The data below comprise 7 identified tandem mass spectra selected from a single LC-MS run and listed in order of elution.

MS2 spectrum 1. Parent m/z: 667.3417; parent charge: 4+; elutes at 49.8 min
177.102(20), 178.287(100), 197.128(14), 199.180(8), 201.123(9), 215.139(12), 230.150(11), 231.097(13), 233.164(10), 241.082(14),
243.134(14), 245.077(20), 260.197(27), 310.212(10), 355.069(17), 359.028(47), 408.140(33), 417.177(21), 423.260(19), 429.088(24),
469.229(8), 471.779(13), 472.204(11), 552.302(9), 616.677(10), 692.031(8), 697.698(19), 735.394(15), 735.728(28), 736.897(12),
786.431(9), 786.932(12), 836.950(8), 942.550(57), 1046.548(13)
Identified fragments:
| m/z | ion |
|---|---|
| 942.550 | y8 |
| 735.728 | y19³⁺ M+1 |
| 260.197 | y2 |
| 697.698 | y18³⁺ |
| 735.394 | y19³⁺ |
| 241.082 | b2-H2O |
| 231.097 | a2 |
| 471.779 | y8²⁺ |
| 736.897 | y13²⁺ |
| 786.932 | y14²⁺ M+1 |
| 786.431 | y14²⁺ |
| 469.229 | internal-PELE |
Potential peptides:
- EEGFIEDFKVEGDTKPELELTLK (90%)
Bonds covered: 6 of 22 | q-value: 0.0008

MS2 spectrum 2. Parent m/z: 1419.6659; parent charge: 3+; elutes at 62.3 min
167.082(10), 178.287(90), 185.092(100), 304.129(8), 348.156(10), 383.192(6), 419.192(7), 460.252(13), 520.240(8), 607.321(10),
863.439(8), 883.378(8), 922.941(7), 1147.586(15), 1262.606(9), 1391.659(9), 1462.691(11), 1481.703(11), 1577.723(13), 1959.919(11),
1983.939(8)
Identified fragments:
| m/z | ion |
|---|---|
| 1147.586 | y10 |
| 1577.723 | y14 |
| 460.252 | y4 |
| 1462.691 | y13 |
| 607.321 | y5 |
| 1391.659 | y12 |
| 1262.606 | y11 |
| 863.439 | y7 |
| 1983.939 | y36²⁺ |
| 922.941 | y17²⁺ |
| 383.192 | internal-PGID |
Potential peptides:
- (ac)-TM(ox)YATLEEAIDAAREEFLADNPGIDAEDANVQQFNAQK (90%)
Bonds covered: 10 of 37 | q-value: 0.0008

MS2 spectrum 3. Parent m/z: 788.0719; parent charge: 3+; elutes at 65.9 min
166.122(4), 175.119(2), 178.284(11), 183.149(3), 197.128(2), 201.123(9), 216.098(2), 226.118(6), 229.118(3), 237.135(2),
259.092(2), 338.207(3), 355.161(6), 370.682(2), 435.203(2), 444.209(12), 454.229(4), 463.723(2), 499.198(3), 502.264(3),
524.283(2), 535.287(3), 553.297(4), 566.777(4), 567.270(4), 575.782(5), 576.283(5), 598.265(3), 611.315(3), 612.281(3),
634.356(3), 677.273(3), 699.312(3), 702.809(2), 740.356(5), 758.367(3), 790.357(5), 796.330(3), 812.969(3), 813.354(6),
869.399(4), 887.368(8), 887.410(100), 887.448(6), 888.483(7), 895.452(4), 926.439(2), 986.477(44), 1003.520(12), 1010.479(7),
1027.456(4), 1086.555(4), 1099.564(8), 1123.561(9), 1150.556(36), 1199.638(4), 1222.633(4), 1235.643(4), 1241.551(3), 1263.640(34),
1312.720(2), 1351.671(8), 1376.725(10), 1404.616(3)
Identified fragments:
| m/z | ion |
|---|---|
| 887.410 | y7 |
| 986.477 | y8 |
| 1150.556 | b10 |
| 1263.640 | b11 |
| 1003.520 | b9 |
| 444.209 | y7²⁺ |
| 1376.725 | b12 |
| 201.123 | internal-TV |
| 1099.564 | y9 |
| 576.283 | b10²⁺ M+1 |
| 575.782 | b10²⁺ |
| 740.356 | internal-PLRDEE |
| 790.357 | y6 |
| 1086.555 | b10-CH4SO |
| 553.297 | b5 |
| 1235.643 | a11 |
| 567.270 | b10-NH3²⁺ |
| 566.777 | b10-H2O²⁺ |
| 869.399 | y7-H2O |
| 1199.638 | b11-CH4SO |
| 502.264 | b9²⁺ |
| 677.273 | y5 |
| 611.315 | internal-PLRDE |
| 499.198 | internal-HVDM(ox) |
| 634.356 | b6-H2O |
| 535.287 | b5-H2O |
| 338.207 | b3 |
| 259.092 | y2-H2O |
| 435.203 | y7-H2O²⁺ |
| 197.128 | a2 |
| 1312.720 | b12-CH4SO |
| 216.098 | internal-NT |
| 237.135 | internal-VH |
Potential peptides:
- (pyro)-QLINTVHVDM(ox)LIVPLRDEEE (99%)
Bonds covered: 9 of 19 | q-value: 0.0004

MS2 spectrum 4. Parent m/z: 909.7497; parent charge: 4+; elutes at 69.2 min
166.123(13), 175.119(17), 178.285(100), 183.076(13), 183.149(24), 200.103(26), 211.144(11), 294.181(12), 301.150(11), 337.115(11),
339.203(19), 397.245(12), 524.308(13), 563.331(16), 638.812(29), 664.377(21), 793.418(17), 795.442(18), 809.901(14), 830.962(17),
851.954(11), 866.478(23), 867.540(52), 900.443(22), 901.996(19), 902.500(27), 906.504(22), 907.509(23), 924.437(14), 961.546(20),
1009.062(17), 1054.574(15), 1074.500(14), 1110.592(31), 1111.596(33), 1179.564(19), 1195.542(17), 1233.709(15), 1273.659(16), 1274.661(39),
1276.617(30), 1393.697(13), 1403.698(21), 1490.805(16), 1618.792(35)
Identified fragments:
| m/z | ion |
|---|---|
| 867.540 | y8 |
| 902.500 | y18²⁺ M+1 |
| 866.478 | y17²⁺ |
| 961.546 | b10 |
| 901.996 | y18²⁺ |
| 795.442 | y15²⁺ |
| 1009.062 | y20²⁺ |
| 830.962 | y16²⁺ |
| 175.119 | y1 |
| 1490.805 | y14 |
| 1233.709 | y12 |
| 1393.697 | b14 |
| 851.954 | b17-H2O²⁺ |
Potential peptides:
- VTAIHPATGISESELLTLAAAVEQGATHPLAQAIVR (90%)
Bonds covered: 11 of 35 | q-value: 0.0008

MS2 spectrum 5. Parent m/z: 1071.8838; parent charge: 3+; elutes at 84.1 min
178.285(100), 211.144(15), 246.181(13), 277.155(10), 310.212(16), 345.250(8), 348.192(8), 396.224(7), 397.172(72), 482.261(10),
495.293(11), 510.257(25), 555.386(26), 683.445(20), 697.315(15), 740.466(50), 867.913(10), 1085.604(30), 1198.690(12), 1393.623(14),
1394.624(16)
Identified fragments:
| m/z | ion |
|---|---|
| 397.172 | b4 |
| 740.466 | y8 |
| 1085.604 | y11 |
| 555.386 | y5 |
| 510.257 | b5 |
| 683.445 | y7 |
| 310.212 | internal-LPV |
| 211.144 | internal-LP |
| 246.181 | y2 |
| 1198.690 | y12 |
| 482.261 | a5 |
| 345.250 | y3 |
Potential peptides:
- (pyro)-QGIDLPVTGIAHSPDDTSDLIDMVGGAPLVVK (90%)
Bonds covered: 9 of 31 | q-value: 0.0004

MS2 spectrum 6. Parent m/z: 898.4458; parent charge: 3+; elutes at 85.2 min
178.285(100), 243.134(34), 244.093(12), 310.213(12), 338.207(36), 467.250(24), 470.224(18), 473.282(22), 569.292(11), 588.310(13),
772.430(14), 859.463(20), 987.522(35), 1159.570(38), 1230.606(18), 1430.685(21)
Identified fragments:
| m/z | ion |
|---|---|
| 1159.570 | y12 |
| 338.207 | b3 |
| 987.522 | y10 |
| 243.134 | internal-LE |
| 467.250 | b4 |
| 473.282 | y4 |
| 1430.685 | y15 |
| 859.463 | y8 |
| 1230.606 | y13 |
| 470.224 | internal-PGSEV |
| 772.430 | y7 |
| 588.310 | y5 |
| 310.213 | a3 |
| 244.093 | internal-AGD |
| 569.292 | internal-PGSEVV |
Potential peptides:
- (pyro)-QLLELDPGSEVVAEAGDGASAIDLANR (90%)
Bonds covered: 10 of 26 | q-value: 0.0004

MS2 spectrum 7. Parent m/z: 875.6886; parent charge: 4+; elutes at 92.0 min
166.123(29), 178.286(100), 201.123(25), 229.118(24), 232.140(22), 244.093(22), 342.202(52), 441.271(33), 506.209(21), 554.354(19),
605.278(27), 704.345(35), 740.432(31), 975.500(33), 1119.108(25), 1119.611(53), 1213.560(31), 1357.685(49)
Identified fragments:
| m/z | ion |
|---|---|
| 342.202 | b3 |
| 1357.685 | y13 |
| 704.345 | y6 |
| 441.271 | b4 |
| 975.500 | y9 |
| 740.432 | b6 |
| 605.278 | y5 |
| 201.123 | a2 |
| 229.118 | b2 |
| 506.209 | y4 |
| 554.354 | b5 |
Potential peptides:
- IDIVLWDDNPAQFVINAM(ox)APADVASIVVDEDK (90%)
Bonds covered: 10 of 31 | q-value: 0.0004

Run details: Taxonomy: Escherichia coli. The study develops and validates false-discovery-rate estimation for protein-protein interactions identified by crosslinking mass spectrometry in E. coli. In this dataset, complexes affinity-purified from E. coli K12 strains with endogenously SPA-tagged RpoB, NusG or YacL were crosslinked with the photoactivatable crosslinker sulfo-SDA. Crosslinked peptides were separated by size exclusion and acquired per fraction in duplicate injections to map the binding site of YacL on RNA polymerase. Sample conditions: run type: fraction series; strain: K12; material: affinity pull-down eluate from cell lysate; genotype: SPA-tagged nusG; treatment: anti-FLAG pull-down, bait NusG; extract: sulfo-SDA crosslinked tryptic peptides, peptide size exclusion fraction; fraction: SEC fraction 06. Proteins were proteolysed with trypsin. The data come from Orbitrap Fusion Lumos.